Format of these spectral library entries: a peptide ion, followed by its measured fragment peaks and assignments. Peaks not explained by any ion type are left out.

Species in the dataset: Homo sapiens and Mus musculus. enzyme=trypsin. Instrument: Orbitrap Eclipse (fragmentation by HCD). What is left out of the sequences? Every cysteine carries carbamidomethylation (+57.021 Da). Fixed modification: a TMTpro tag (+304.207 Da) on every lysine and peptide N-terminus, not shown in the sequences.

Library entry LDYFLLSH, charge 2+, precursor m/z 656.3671
- 120.081;29.57 "immonium F"
- 136.076;7.90 "immonium Y"
- 156.077;100.00 "y1"
- 225.098;30.37 "y2-H2O"
- 243.109;50.54 "y2"
- 279.098;4.53 "internal DY"
- 305.215;11.35 "intact tag"
- 356.193;5.23 "y3"
- 390.305;8.99 "a1"
- 418.299;21.55 "b1"
- 505.330;5.13 "a2"
- 533.327;57.86 "b2"
- 668.396;7.71 "a3"
- 696.390;46.75 "b3"
- 815.464;19.13 "a4"
- 843.459;39.28 "b4"
- 956.544;10.30 "b5"
Assignment confidence: 99%

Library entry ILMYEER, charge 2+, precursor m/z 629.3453
- 136.076;33.08 "immonium Y"
- 158.092;21.83 "y1-NH3"
- 175.119;99.39 "y1"
- 217.137;7.76 "internal LM-CO"
- 245.132;12.09 "internal LM"
- 259.093;5.34 "internal EE"
- 265.119;5.97 "internal YE-CO"
- 267.116;9.35 "internal MY-CO"
- 287.135;17.14 "y2-NH3"
- 293.113;14.06 "internal YE"
- 295.111;7.61 "internal MY"
- 304.162;100.00 "y2"
- 305.215;33.35 "intact tag"
- 390.304;27.07 "a1"
- 408.196;5.94 "internal LMY"
- 416.178;5.60 "y3-NH3"
- 418.299;55.84 "b1"
- 422.156;7.54 "internal YEE"
- 424.154;7.19 "internal MYE"
- 433.205;7.86 "y3"
- 531.383;60.62 "b2"
- 579.242;12.99 "y4-NH3"
- 596.268;13.03 "y4"
- 634.429;8.37 "a3"
- 662.424;55.01 "b3"
- 710.282;7.13 "y5-NH3"
- 727.309;17.18 "y5"
- 797.491;9.56 "a4"
- 823.366;7.07 "y6-NH3"
- 825.487;20.77 "b4"
- 840.392;29.80 "y6"
- 954.530;15.19 "b5"
Assignment confidence: 99%

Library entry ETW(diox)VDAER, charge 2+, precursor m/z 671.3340
- 158.092;11.38 "y1-NH3"
- 175.119;68.65 "y1"
- 287.135;7.47 "y2-NH3"
- 304.162;8.14 "y2"
- 305.215;21.90 "intact tag"
- 358.173;5.12 "y3-NH3"
- 375.199;100.00 "y3"
- 406.263;5.28 "a1"
- 434.258;11.85 "b1"
- 473.200;7.79 "y4-NH3"
- 490.227;6.79 "y4"
- 534.220;5.73 "internal TW(diox)VD"
- 535.305;5.60 "b2"
- 589.295;4.79 "y5"
- 725.379;5.39 "a3"
- 753.374;22.01 "b3"
- 790.337;60.91 "y6-NH3"
- 908.410;20.67 "y7"
- 967.469;25.08 "b5"
Assignment confidence: 90%

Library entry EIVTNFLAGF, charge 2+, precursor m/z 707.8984
- 120.081;100.00 "immonium F"
- 166.087;19.27 "y1"
- 223.108;14.00 "y2"
- 434.258;59.81 "b1"
- 547.342;80.67 "b2"
- 646.411;87.71 "b3"
- 729.447;31.65 "b4-H2O"
- 747.460;41.55 "b4"
- 861.502;72.16 "b5"
Assignment confidence: 99%

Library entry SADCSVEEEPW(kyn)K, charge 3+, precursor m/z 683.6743
- 159.113;7.81 "internal SV-CO"
- 187.108;3.63 "internal SV"
- 201.123;4.81 "internal VE-CO"
- 229.118;7.43 "internal VE"
- 231.098;8.28 "internal EE-CO"
- 241.082;26.72 "internal EE-H2O"
- 259.093;16.86 "internal EE"
- 288.134;7.70 "internal PW(kyn)"
- 305.215;30.69 "intact tag"
- 369.727;13.66 "y3++"
- 392.247;22.49 "b1"
- 451.320;100.00 "y1"
- 463.284;38.43 "b2"
- 578.311;56.66 "b3"
- 624.368;13.44 "y2-NH3"
- 641.395;50.50 "y2"
- 647.333;26.35 "y8-H2O++"
- 710.346;13.19 "a4"
- 738.342;33.85 "b4"
- 738.447;73.44 "y3"
- 797.378;18.29 "a5"
- 807.363;74.85 "b5-H2O"
- 825.373;79.60 "b5"
- 849.477;3.76 "y4-H2O"
- 867.490;3.52 "y4"
- 896.447;12.47 "a6"
- 906.434;11.26 "b6-H2O"
- 924.442;20.08 "b6"
- 1053.484;15.52 "b7"
- 1182.527;8.55 "b8"
Assignment confidence: 90%

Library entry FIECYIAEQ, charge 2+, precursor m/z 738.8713
- 136.075;72.02 "immonium Y"
- 147.076;54.88 "y1"
- 173.092;12.27 "internal AE-CO"
- 201.087;9.95 "internal AE"
- 258.108;26.46 "y2-H2O"
- 290.080;4.45 "internal EC"
- 305.214;9.49 "intact tag"
- 424.288;11.22 "a1"
- 452.283;66.21 "b1"
- 537.373;6.89 "a2"
- 565.367;59.18 "b2"
- 666.415;10.38 "a3"
- 694.409;66.94 "b3"
- 826.444;33.42 "a4"
- 854.439;100.00 "b4"
- 989.507;31.40 "a5"
- 1017.502;52.25 "b5"
- 1130.586;8.29 "b6"
Assignment confidence: 99%